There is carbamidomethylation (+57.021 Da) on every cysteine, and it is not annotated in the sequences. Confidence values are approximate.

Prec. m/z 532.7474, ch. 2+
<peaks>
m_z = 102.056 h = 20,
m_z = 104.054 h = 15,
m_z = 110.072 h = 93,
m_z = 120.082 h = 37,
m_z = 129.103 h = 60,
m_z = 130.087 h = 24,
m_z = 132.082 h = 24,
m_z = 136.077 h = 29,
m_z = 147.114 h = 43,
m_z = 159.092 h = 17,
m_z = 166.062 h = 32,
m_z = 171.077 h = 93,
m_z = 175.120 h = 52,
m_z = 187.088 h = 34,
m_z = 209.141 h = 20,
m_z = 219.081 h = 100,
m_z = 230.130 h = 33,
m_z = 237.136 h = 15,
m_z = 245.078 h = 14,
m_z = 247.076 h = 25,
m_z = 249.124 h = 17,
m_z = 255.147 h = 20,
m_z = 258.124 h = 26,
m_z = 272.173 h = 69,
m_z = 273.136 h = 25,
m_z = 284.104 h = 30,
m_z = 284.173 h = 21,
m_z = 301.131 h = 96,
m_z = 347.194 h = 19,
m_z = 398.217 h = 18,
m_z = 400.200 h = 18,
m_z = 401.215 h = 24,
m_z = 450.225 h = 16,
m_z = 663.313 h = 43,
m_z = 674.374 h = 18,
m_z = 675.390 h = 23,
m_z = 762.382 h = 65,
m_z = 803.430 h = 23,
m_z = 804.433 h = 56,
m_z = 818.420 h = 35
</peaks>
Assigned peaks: 147.114 (y1 +K) | 284.173 (y2 +H) | 398.217 (y3 +N) | 818.420 (y7) | 247.076 (b2 +DM) | 129.103 (y1-H2O) | 130.087 (y1-NH3) | 219.081 (a2) | 104.054 (imm. M) | 110.072 (imm. H) | 120.082 (imm. F)
Putative peptide: DMSSFVNHK [0.99]
Chemical formula: C45H69N13O15S; Calculated monoisotopic mass: 1063.4757 Da; Error: +4.3 ppm; Intensity explained: 33%; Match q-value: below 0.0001; Measured neutral mass: 1063.480 Da
Another precursor seems to contribute: YHVFDEPR, charge 2, m/z 531.76; its peaks: 175.120 (y1) | 272.173 (y2) | 301.131 (b2) | 400.200 (b3) | 401.215 (y3) | 663.313 (y5) | 762.382 (y6)

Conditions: Sample from Candida albicans. The study examines how loss of the main mitochondrial RNA-degrading complex (mtEXO) changes the mitochondrial proteome of Candida albicans. Proteins from mitochondria isolated from mutant and control strains were compared by LC-MS/MS. Sample conditions: material: isolated mitochondria; extract: FASP trypsin digest. Digest: trypsin. Acquisition details: instrument LTQ Orbitrap Elite, fragmentation HCD.